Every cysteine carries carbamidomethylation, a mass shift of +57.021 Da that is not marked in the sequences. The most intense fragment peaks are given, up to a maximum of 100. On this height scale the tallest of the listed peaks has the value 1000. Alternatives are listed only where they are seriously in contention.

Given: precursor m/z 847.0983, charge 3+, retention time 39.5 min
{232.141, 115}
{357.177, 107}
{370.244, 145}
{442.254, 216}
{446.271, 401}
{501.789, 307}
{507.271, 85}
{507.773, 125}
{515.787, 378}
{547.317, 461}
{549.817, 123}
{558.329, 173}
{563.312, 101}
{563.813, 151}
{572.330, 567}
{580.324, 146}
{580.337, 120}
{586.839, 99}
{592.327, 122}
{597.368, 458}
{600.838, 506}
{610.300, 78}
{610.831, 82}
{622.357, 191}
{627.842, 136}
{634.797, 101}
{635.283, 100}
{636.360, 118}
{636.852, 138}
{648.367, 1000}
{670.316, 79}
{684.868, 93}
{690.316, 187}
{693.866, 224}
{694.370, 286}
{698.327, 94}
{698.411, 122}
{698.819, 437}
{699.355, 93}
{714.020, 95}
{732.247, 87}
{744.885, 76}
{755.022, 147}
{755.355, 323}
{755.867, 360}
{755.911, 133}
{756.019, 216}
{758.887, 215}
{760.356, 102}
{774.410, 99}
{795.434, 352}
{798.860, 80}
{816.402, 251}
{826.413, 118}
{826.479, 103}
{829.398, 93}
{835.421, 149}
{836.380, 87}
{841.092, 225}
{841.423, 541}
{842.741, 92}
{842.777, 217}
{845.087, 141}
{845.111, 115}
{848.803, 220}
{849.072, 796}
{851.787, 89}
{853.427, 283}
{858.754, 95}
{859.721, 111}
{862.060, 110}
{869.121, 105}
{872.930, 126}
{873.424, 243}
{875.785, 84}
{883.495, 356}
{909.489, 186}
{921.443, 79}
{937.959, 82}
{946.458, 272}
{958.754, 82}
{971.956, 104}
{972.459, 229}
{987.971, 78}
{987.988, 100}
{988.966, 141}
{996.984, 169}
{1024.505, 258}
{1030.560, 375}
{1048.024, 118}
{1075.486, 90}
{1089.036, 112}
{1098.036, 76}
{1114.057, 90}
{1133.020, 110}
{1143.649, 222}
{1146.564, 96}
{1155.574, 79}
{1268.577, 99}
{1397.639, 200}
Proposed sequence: KQLNITQGFLGADEN[+0.9840]NFTTTLGR
ID confidence: 0.80
Other possibilities: KQLNITQGFLGADENN[+0.9840]FTTTLGR, probability 0.15
Precursor neutral mass: 2538.273 Da
Ions assigned, taking the likeliest candidate: 648.367 is y6, 572.330 is b10^2+, 841.423 is precursor-NH3^3+, 600.838 is b11^2+, 547.317 is y5, 597.368 is b5, 698.819 is y13^2+, 446.271 is y4, 515.787 is b9^2+, 1030.560 is b9, 883.495 is b8, 795.434 is y7, 755.355 is y14^2+, 694.370 is b13^2+ M+1, 946.458 is b17^2+, 1024.505 is y9, 873.424 is b16^2+ M+1, 972.459 is y18^2+ M+1, 841.092 is precursor-H2O^3+, 693.866 is b13^2+, 1143.649 is b10, 442.254 is b8^2+, 690.316 is y13-NH3^2+, 909.489 is y8, 996.984 is b18^2+, 563.813 is b10-NH3^2+, 370.244 is b3, 627.842 is b12-NH3^2+, 872.930 is b16^2+, 592.327 is b11-NH3^2+, 698.411 is b6, 580.337 is b5-NH3, 636.360 is b12^2+, 232.141 is y2, 1089.036 is b20-H2O^2+, 357.177 is internal LGAD, 971.956 is y18^2+, 826.479 is b7, 634.797 is y11^2+, 987.988 is b18-H2O^2+, 1268.577 is y11, 684.868 is b13-H2O^2+, 507.271 is b9-NH3^2+, 937.959 is b17-NH3^2+, 670.316 is y12^2+, 921.443 is y17^2+, 1098.036 is b20^2+

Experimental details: The analysed material came from Flavobacterium sp. F52. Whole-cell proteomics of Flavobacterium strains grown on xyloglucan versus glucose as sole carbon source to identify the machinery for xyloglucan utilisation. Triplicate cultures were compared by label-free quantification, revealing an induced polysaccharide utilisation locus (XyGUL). The enzyme used for digestion was trypsin. Tandem mass spectra were obtained on Orbitrap Fusion.